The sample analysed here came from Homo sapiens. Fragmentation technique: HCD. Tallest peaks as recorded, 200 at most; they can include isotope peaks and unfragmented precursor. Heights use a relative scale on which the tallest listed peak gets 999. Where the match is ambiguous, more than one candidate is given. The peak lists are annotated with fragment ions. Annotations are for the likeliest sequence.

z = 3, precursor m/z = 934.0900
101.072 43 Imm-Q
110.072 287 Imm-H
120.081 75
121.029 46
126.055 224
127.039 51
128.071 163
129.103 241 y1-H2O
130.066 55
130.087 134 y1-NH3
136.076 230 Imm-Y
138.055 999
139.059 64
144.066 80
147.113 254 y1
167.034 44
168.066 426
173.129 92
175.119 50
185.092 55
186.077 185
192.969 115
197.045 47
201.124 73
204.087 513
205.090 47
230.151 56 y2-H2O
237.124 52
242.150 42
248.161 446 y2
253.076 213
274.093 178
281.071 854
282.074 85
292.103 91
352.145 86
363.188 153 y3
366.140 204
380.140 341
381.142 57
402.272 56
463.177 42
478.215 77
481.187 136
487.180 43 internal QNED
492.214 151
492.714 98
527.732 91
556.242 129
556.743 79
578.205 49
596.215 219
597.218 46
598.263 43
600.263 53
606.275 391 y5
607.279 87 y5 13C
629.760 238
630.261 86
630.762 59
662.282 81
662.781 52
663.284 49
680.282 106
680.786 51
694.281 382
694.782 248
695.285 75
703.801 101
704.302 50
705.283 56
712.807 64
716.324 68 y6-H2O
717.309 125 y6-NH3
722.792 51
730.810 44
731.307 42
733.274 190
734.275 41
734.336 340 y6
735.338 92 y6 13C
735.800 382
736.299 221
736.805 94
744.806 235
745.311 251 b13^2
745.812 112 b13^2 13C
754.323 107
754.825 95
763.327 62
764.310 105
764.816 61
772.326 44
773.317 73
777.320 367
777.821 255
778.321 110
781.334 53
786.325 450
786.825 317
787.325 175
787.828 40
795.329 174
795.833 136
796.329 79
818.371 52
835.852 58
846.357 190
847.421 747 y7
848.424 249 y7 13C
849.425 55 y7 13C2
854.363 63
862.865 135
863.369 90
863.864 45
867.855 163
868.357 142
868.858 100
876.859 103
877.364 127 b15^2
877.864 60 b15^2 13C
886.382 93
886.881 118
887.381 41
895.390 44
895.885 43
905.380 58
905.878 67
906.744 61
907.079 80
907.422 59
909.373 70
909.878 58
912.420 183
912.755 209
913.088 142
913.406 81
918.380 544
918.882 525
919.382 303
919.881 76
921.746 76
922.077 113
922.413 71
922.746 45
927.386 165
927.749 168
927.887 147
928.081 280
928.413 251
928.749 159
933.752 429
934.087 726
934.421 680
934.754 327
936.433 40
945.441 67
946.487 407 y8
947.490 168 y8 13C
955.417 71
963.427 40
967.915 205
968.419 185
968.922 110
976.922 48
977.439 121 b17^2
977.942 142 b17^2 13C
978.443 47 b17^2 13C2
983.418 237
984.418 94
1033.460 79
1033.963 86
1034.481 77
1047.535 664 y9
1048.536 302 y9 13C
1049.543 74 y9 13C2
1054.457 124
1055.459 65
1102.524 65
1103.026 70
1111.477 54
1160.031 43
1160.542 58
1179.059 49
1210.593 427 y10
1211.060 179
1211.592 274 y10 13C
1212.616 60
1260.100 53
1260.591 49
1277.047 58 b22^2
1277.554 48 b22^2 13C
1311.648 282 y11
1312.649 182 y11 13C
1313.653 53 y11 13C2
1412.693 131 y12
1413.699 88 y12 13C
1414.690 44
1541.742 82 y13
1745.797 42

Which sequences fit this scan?
C(cam)HVTDHIHAGMETTYTVLQNEDTK
Estimated probability: 90%

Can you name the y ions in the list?
y1, y2, y3, y5, y6, y7, y8, y9, y10, y11, y12 and y13.